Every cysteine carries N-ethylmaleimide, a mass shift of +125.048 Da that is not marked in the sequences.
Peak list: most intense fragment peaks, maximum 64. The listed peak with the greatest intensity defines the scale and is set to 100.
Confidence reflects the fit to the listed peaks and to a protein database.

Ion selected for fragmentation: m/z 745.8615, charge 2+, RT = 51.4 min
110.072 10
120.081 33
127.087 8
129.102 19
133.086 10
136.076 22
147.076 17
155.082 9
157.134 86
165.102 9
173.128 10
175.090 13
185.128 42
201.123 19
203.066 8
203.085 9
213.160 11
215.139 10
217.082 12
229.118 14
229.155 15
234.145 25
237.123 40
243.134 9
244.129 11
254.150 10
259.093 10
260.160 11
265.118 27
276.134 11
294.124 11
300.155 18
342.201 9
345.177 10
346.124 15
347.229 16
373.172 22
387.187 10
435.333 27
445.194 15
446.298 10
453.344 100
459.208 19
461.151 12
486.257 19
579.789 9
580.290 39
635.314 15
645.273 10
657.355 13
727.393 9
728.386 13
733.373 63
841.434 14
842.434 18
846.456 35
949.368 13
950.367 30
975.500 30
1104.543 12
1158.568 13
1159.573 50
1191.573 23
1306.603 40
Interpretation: AIDSEEIGDDVISK
How sure: probable
Close rivals: n/a
Mods: none
Chemical formula: C62H103N15O27
Theoretical neutral mass: 1489.7148 Da
Precursor error: -4.2 ppm
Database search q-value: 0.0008
Protein: La-related protein 1 (larp-1, D5MCN2)
Location: 789-802
Protein's organism: Caenorhabditis elegans
Precursor neutral mass: 1489.708 Da
Cleavage: one end was not made by the enzyme
Residues whose order the peaks leave open: A1-I2, G8-D10, S13-K14
Peak identities:
mz,ion
234.145,y2
347.229,y3
446.298,y4
733.373,y7
846.456,y8
975.500,y9
1104.543,y10
1191.573,y11
1306.603,y12
185.128,b2
300.155,b3
387.187,b4
645.273,b6
129.102,y1-18
157.134,a2
346.124,int(SEE)
445.194,int(IDSE)
459.208,int(SEEI)
461.151,int(DSEE)

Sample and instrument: The sample was sourced from Caenorhabditis elegans. Sample details: material: whole worms; genotype: wild type; time: day 5 of adulthood; extract: diGly (K-ε-GG) peptide enrichment; treatment: vector RNAi (control). The protein sample was treated with trypsin for digestion. The peptide ions were fragmented by HCD; the mass spectrometer was Q Exactive HF.